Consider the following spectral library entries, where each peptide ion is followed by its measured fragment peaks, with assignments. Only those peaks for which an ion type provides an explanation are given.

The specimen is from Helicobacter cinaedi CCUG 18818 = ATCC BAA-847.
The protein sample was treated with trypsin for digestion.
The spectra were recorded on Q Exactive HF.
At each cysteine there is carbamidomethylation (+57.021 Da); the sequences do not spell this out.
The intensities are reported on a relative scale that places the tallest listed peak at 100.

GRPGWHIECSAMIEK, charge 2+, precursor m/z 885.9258
[129.102, 100%] = y1-H2O
[130.087, 9%] = y1-NH3
[147.113, 12%] = y1
[197.104, 9%] = b2-NH3
[214.129, 10%] = b2
[258.144, 22%] = y2-H2O
[276.156, 15%] = y2
[389.240, 13%] = y3
[520.281, 6%] = y4
[547.253, 7%] = b9^2+
[581.764, 15%] = b10-H2O^2+
[590.771, 17%] = b10^2+
[617.282, 40%] = b11-H2O^2+
[626.289, 55%] = b11^2+
[691.341, 8%] = b6
[691.806, 25%] = b12^2+
[748.347, 11%] = b13^2+
[776.429, 7%] = a7
[804.426, 7%] = b7
[933.468, 11%] = b8
[1251.561, 12%] = b11
[1354.607, 10%] = a12
[1382.621, 22%] = b12
[1467.704, 16%] = a13
[1495.687, 8%] = b13
[1624.730, 8%] = b14
Reliability: 99%

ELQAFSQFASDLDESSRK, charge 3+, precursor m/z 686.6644
[101.071, 45%] = Imm-Q
[120.081, 71%] = Imm-F
[129.102, 26%] = y1-H2O
[147.113, 13%] = y1
[191.118, 23%] = internal AF-CO
[200.103, 9%] = internal QA
[207.114, 17%] = internal FS-CO
[215.139, 83%] = a2
[216.098, 43%] = internal SQ
[219.113, 18%] = internal AF
[225.123, 39%] = b2-H2O
[235.108, 34%] = internal FS
[242.150, 21%] = internal LQ
[243.135, 12%] = b2
[345.158, 10%] = internal FSQ-H2O
[347.172, 10%] = internal QAF
[353.182, 100%] = b3-H2O
[363.168, 31%] = internal FSQ
[371.193, 12%] = b3
[424.220, 22%] = b4-H2O
[434.206, 12%] = internal QAFS
[477.278, 25%] = y4
[518.753, 10%] = y9^2+
[554.263, 15%] = y10^2+
[589.302, 10%] = b5
[606.323, 42%] = y5
[627.800, 18%] = y11^2+
[682.826, 14%] = y12-H2O^2+
[683.320, 21%] = y12-NH3^2+
[721.348, 33%] = y6
[735.347, 33%] = y13^2+
[808.884, 29%] = y14^2+
[834.432, 46%] = y7
[844.404, 18%] = y15^2+
[899.429, 10%] = y16-H2O^2+
[908.411, 11%] = y16^2+
[949.464, 28%] = y8
[1018.486, 9%] = y9-H2O
[1036.489, 79%] = y9
[1089.518, 9%] = y10-H2O
[1107.527, 83%] = y10
[1109.546, 12%] = b10
[1254.596, 63%] = y11
[1469.698, 9%] = y13
[1470.695, 10%] = y13 iso1
Reliability: 99%

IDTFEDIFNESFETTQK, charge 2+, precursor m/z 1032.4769
[120.081, 44%] = Imm-F
[129.102, 9%] = y1-H2O
[147.113, 10%] = y1
[201.123, 17%] = a2
[217.081, 17%] = internal DT
[221.128, 45%] = internal TF-CO
[229.118, 64%] = b2
[230.115, 11%] = internal TQ
[244.092, 7%] = internal NE
[245.075, 8%] = internal ED
[249.123, 39%] = internal TF
[257.161, 12%] = y2-H2O
[258.144, 17%] = y2-NH3
[275.171, 14%] = y2
[277.118, 32%] = internal FE
[312.155, 46%] = b3-H2O
[330.166, 54%] = b3
[331.164, 11%] = internal TTQ
[346.140, 31%] = internal DTF-H2O
[358.161, 12%] = internal EDI
[364.150, 14%] = internal DTF
[374.133, 7%] = internal FED-H2O
[376.221, 34%] = y3
[378.165, 17%] = internal TFE
[391.160, 7%] = internal FNE
[392.145, 48%] = internal FED
[459.219, 20%] = b4-H2O
[465.197, 7%] = internal SFET
[477.270, 58%] = y4
[493.193, 52%] = internal DTFE
[505.230, 11%] = internal FEDI
[606.305, 41%] = y5
[703.293, 27%] = b6-H2O
[721.305, 39%] = b6
[753.377, 30%] = y6
[823.378, 6%] = y7-NH3
[840.409, 52%] = y7
[951.433, 11%] = y8-H2O
[969.450, 31%] = y8
[1065.480, 7%] = y9-H2O
[1066.463, 13%] = y9-NH3
[1083.495, 59%] = y9
[1212.551, 8%] = y10-H2O
[1213.547, 13%] = y10-NH3
[1230.563, 100%] = y10
[1343.648, 20%] = y11
[1458.677, 28%] = y12
[1587.721, 15%] = y13
Reliability: 99%